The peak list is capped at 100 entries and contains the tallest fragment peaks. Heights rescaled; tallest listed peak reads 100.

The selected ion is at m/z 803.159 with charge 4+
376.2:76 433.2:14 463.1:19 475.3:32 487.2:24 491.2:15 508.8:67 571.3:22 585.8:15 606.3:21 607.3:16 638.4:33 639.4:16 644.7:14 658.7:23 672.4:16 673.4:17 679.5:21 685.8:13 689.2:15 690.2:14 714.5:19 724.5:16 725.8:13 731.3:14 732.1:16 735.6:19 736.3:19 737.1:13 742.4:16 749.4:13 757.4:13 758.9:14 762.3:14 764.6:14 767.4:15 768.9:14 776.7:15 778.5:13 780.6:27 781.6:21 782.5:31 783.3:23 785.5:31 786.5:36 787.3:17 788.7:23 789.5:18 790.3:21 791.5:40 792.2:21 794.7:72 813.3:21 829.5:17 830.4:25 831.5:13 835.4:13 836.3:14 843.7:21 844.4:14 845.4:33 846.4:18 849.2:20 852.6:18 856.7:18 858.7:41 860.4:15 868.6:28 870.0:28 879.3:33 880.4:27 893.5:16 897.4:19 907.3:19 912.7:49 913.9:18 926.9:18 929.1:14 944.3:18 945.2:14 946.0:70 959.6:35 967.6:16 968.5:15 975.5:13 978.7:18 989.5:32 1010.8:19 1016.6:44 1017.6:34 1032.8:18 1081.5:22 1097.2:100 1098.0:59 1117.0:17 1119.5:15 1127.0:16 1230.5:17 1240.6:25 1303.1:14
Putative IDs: {"(tmt)-AYHEQLSVAEITNAC(cam)FEPANQMVK(tmt) as its M+1 isotope": 0.70, "(tmt)-AYHEQLSVAEITN(deam)AC(cam)FEPANQMVK(tmt)": 0.10, "(tmt)-AYHEQ(deam)LSVAEITNAC(cam)FEPANQMVK(tmt)": 0.05, "something unlisted": 0.15}
Observed mass: 3208.607 Da (M+1 peak)
Fragment assignments, assuming the first: 376.2 is y1, 475.3 is y2, 508.8 is y7++, 606.3 is y3, 679.5 is b10++, 786.5 is b12++, 843.7 is b13++, 870.0 is y13++ or b14-H2O++, 879.3 is b14++, 1016.6 is y7, 1017.6 is y7 13C, 1032.8 is b16++, 1097.2 is b17++, 1119.5 is y18++

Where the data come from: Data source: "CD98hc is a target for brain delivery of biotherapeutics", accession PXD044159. Source species: Homo sapiens. Proteins were digested with trypsin. MS instrument: Orbitrap Fusion | fragmentation: CID. Fragment m/z values are accurate only to about 0.5.